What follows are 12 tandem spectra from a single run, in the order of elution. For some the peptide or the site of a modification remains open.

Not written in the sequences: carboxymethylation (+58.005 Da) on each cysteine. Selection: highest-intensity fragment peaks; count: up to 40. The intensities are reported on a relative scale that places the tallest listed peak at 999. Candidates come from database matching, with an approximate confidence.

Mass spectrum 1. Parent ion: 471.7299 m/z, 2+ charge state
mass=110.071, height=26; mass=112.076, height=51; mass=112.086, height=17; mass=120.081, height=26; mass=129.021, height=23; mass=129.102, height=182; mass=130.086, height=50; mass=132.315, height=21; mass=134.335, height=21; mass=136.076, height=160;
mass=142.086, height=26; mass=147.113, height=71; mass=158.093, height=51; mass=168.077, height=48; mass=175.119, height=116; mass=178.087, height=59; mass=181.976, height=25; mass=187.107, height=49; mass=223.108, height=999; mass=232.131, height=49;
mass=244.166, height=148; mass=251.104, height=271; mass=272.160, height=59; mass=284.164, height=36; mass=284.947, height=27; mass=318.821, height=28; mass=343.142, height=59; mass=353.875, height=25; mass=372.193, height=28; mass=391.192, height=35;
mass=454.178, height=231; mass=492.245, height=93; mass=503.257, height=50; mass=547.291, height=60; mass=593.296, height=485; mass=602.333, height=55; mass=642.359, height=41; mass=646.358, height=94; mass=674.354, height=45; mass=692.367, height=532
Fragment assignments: no ion series assigned
Peptide candidates: no confident match
Neutral mass: 941.445 Da

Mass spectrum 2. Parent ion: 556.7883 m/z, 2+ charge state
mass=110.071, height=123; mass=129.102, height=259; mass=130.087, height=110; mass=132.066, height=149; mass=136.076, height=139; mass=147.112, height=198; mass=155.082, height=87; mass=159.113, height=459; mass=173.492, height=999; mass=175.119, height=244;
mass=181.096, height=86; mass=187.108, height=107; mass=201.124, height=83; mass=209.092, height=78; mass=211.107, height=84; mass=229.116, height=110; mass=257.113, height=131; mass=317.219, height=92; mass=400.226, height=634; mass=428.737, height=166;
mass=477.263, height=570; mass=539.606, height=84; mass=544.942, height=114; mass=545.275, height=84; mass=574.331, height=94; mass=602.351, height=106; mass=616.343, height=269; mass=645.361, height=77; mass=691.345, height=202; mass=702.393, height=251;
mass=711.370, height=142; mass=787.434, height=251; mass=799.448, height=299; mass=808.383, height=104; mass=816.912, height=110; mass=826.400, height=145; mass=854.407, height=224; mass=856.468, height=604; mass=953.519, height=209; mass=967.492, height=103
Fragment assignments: 129.10: y(1)-H2O+, 130.09: y(1)-NH3+, 147.11: y(1)+, 155.08: b(2)+, 787.43: y(8)+, 808.38: b(9)+
Peptide candidates:
1. GPGNPANLSGTK, likely, 70%
Neutral mass: 1111.562 Da

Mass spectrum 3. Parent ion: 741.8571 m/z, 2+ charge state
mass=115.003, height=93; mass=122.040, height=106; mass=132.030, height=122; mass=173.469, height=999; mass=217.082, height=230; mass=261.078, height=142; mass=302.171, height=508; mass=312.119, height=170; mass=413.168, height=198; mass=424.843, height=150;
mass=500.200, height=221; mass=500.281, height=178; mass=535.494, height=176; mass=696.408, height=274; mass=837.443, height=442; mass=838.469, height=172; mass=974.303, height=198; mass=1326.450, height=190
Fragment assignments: no ion series assigned
Peptide candidates: no reliable match
Neutral mass: 1481.700 Da

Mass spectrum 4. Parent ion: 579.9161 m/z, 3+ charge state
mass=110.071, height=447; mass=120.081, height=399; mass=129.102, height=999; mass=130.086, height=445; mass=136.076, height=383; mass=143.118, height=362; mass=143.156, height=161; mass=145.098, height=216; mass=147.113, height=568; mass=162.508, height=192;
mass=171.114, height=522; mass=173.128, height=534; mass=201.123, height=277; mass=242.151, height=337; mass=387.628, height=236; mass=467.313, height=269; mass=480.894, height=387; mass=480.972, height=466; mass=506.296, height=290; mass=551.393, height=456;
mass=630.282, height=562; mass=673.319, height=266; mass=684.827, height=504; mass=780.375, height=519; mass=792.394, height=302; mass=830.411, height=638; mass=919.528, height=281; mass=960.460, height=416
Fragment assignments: no ion series assigned
Peptide candidates: not identified
Neutral mass: 1736.726 Da

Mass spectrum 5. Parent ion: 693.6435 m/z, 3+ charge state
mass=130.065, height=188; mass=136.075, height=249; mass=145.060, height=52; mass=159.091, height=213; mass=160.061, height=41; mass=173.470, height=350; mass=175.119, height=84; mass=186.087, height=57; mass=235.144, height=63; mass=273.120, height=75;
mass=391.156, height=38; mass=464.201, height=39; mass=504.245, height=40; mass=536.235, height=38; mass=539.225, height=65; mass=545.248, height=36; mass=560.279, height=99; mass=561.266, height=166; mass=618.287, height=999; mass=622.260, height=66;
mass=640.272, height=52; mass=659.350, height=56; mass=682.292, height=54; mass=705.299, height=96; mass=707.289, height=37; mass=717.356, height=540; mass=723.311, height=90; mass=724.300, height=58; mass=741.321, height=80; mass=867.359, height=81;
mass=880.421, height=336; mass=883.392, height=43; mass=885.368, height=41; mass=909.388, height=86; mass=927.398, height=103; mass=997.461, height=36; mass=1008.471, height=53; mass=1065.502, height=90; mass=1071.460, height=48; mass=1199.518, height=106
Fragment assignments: no ion series assigned
Peptide candidates: not identified
Neutral mass: 2077.909 Da

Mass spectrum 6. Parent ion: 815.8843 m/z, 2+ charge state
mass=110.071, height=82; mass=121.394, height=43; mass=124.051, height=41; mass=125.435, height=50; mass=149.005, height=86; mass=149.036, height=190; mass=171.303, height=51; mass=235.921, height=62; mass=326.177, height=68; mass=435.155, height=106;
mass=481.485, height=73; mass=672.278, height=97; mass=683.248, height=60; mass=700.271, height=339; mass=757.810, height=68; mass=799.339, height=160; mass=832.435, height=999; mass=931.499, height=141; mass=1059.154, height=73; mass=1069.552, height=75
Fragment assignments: no ion series assigned
Peptide candidates: unidentified
Neutral mass: 1629.754 Da

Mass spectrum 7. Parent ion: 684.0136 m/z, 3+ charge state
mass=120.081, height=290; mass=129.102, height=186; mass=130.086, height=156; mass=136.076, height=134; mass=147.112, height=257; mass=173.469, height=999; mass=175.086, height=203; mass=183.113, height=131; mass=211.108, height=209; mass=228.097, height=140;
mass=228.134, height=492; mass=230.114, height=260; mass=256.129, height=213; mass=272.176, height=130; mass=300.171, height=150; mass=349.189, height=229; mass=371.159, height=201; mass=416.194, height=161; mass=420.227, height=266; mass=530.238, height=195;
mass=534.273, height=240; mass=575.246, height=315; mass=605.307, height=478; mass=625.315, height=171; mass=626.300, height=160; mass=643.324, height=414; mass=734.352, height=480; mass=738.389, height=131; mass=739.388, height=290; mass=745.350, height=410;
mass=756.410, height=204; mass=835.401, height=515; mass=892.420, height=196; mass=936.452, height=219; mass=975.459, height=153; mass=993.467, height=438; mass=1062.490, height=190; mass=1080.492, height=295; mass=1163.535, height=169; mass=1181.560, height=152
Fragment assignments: no ion series assigned
Peptide candidates: no peptide assigned
Neutral mass: 2049.019 Da

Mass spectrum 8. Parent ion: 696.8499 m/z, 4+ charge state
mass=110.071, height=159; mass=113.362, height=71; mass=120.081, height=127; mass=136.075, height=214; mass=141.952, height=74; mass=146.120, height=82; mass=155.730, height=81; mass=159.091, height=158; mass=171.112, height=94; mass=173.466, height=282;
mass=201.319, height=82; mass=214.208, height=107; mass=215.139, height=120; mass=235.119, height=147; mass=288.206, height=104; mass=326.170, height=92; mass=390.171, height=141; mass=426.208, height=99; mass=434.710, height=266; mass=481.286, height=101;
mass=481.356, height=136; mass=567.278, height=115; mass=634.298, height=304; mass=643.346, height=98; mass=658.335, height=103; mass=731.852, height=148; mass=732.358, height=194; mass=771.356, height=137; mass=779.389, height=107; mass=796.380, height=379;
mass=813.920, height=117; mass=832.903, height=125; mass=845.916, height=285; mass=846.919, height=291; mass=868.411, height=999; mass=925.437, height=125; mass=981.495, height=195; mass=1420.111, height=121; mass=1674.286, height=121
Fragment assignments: 110.07: Imm-H, 159.09: Imm-W, 215.14: LT internal, 235.12: PH internal, 326.17: b(3)-CH4SO+, 390.17: b(3)+, 434.71: y(7)++, 567.28: b(10)++, 634.30: y(5)+, 731.85: b(13)++, 732.36: b(13)++ iso1, 771.36: y(6)+, 796.38: b(14)++, 845.92: b(15)++, 868.41: y(7)+, 925.44: b(8)+, 981.50: y(8)+
Peptide candidates:
1. M(ox)EIVDHALHALTDEVIIPHSGWER, probable, 90%
Calculated mass: 2783.3701 Da
Error: +0.1 ppm
Backbone bonds with an ion: 10 of 23
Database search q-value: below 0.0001
Neutral mass: 2783.370 Da

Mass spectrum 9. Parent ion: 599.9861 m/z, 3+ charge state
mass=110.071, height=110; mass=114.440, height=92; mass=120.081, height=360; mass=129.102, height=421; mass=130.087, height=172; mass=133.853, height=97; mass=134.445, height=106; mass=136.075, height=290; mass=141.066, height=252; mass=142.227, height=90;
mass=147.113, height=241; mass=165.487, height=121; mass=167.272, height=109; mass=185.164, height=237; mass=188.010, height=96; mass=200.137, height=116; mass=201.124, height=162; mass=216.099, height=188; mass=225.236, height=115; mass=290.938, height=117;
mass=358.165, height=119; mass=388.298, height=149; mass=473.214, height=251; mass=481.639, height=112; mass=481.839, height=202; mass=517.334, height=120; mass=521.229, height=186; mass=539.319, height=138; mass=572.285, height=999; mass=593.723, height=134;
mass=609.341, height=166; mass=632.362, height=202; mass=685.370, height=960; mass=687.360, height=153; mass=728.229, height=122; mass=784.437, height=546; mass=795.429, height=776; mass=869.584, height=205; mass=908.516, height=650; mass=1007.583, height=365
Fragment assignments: no ion series assigned
Peptide candidates: no peptide assigned
Neutral mass: 1796.936 Da

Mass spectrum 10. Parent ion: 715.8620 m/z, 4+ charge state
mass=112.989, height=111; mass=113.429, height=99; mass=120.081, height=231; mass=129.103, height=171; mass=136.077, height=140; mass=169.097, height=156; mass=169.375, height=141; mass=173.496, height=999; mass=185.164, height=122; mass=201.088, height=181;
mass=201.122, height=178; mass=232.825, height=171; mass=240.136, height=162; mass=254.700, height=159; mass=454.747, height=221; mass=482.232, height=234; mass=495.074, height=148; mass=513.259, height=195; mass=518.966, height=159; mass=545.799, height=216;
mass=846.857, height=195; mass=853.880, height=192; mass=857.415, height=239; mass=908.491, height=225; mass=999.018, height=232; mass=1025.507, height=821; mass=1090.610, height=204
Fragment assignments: 240.14: PAA internal, 513.26: y(10)++, 857.42: y(8)+, 908.49: b(11)+, 1025.51: y(10)+, 1090.61: b(13)-H2O+
Peptide candidates:
1. VPAAGAVAAAEVTVEDAEALPAAAGEQEPR, possible, 60%
Neutral mass: 2859.419 Da

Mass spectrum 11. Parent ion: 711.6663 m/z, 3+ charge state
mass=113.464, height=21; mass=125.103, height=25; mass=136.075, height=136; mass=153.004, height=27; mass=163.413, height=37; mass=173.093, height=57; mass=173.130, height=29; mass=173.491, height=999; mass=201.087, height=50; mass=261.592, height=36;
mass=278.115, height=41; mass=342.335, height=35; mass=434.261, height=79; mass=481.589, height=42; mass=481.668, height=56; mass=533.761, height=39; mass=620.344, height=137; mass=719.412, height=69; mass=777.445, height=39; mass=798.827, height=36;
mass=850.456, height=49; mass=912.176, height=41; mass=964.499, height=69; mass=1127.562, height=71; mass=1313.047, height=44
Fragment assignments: 136.08: Imm-Y, 173.09: a(2)+, 201.09: b(2)+, 434.26: y(4)+, 620.34: y(5)+, 719.41: y(6)+, 850.46: y(7)+, 964.50: y(8)+, 1127.56: y(9)+
Peptide candidates:
1. AELDEAYDVYNMVWSTVK, probable, 90%
Calculated mass: 2131.9772 Da
Error: -0.1 ppm
Backbone bonds with an ion: 7 of 17
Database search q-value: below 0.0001
Neutral mass: 2131.977 Da

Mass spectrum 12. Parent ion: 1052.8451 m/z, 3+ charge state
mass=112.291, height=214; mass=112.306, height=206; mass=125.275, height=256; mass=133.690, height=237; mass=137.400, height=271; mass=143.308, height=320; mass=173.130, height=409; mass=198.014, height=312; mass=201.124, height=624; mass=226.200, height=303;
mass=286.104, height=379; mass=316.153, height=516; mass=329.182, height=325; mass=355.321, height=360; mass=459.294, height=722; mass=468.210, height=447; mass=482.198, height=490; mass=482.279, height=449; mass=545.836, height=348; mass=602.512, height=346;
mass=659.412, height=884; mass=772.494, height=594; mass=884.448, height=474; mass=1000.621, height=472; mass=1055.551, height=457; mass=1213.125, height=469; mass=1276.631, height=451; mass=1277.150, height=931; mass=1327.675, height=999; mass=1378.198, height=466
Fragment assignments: no ion series assigned
Peptide candidates: unknown
Neutral mass: 3155.513 Da

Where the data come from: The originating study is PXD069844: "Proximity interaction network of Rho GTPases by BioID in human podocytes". Organism: Homo sapiens. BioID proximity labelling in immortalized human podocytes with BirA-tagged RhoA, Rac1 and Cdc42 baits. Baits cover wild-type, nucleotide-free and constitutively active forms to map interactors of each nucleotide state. Experimental condition: material: immortalized podocytes, streptavidin pulldown. The proteins were cleaved with trypsin. Source instrument: Orbitrap Fusion.